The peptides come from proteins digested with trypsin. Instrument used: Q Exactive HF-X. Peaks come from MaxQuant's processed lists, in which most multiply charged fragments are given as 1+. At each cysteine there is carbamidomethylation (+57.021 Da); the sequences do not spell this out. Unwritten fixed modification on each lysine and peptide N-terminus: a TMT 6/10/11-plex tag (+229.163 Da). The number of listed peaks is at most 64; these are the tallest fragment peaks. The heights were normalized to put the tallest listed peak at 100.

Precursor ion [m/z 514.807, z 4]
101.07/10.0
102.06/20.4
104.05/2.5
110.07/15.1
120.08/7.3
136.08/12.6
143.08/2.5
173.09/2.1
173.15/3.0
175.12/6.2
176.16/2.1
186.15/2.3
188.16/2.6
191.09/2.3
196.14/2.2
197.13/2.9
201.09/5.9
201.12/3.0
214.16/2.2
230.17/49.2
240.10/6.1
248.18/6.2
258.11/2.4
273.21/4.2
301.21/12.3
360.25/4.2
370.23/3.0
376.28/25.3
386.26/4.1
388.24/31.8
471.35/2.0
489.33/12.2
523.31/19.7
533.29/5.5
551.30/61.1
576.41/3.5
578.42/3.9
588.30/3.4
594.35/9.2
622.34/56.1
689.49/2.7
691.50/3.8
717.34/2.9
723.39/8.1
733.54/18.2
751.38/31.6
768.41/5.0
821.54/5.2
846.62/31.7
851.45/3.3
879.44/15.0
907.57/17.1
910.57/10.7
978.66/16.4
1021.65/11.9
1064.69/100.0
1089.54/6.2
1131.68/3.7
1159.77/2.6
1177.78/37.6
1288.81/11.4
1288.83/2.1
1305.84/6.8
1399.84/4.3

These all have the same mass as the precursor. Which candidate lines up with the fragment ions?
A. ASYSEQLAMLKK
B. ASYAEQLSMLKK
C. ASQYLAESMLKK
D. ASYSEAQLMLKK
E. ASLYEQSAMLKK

Selected: B, ASYAEQLSMLKK. Series b and y, matched ions: 7 for A, 13 for B, 7 for C, 7 for D and 6 for E.

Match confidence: high
Assigned peaks: imm(Q) = 101.07 | imm(E) = 102.06 | imm(M) = 104.05 | imm(Y) = 136.08 | internal AE-CO = 173.09 | internal AE = 201.09 | internal LS = 201.12 | cleaved tag = 230.17 | internal EQ-H2O = 240.10 | internal EQ = 258.11 | a1 = 273.21 | b1 = 301.21 | a2 = 360.25 | b2-H2O = 370.23 | y1 = 376.28 | b2 = 388.24 | internal LK = 471.35 | y4^2 = 489.33 | a3 = 523.31 | b3-H2O = 533.29 | b3 = 551.30 | a4 = 594.35 | b4 = 622.34 | a5 = 723.39 | y2 = 733.54 | b5 = 751.38 | y3 = 846.62 | a6 = 851.45 | b6 = 879.44 | y5 = 1064.69 | y6-H2O = 1159.77 | y6 = 1177.78 | y7-NH3 = 1288.81 | y7 = 1305.84